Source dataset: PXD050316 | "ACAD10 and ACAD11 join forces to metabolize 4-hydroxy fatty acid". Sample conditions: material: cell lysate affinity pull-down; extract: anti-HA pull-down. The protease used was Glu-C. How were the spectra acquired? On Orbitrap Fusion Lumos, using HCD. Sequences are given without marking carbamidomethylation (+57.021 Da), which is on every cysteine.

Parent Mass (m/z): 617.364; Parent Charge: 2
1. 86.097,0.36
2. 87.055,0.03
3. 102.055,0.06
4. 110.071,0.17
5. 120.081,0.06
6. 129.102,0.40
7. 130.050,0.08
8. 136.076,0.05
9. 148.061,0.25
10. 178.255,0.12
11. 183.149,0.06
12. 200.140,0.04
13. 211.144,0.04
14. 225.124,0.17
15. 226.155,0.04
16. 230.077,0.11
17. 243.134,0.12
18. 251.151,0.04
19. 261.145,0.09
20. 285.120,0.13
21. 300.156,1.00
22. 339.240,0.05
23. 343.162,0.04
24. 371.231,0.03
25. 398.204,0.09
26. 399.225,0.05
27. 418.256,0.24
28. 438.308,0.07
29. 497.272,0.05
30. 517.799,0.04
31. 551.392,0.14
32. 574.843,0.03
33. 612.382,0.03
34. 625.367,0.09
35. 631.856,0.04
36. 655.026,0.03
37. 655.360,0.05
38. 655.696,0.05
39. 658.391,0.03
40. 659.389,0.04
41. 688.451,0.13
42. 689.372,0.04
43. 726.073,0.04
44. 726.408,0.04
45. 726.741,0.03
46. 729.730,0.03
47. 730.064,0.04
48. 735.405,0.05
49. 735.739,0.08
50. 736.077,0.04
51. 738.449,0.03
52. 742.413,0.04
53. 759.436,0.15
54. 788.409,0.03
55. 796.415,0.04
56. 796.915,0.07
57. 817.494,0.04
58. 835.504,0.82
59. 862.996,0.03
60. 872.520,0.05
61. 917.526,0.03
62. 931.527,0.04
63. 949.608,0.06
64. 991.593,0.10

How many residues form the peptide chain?
Its length is 11 residues.

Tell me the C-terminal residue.
That is glutamate (E).

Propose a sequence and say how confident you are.
[Acetyl]-SIGVPIKVLHE
Estimated probability: 99%

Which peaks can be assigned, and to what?
immonium L/I 86.097, a_1 102.055, immonium H 110.071, b_1 130.050, y_1 148.061, int PI-CO 183.149, int PI 211.144, b_2-H2O 225.124, b_2 243.134, int LH 251.151, y_2 285.120, b_3 300.156, int PIK 339.240, a_4 371.231, y_3 398.204, b_4 399.225, y_7++ 418.256, int VPIK 438.308, y_4 497.272, int PIKVL 551.392, y_5 625.367, int PIKVLH 688.451, y_6 738.449, y_7-H2O 817.494, y_7 835.504, b_9 949.608, y_9 991.593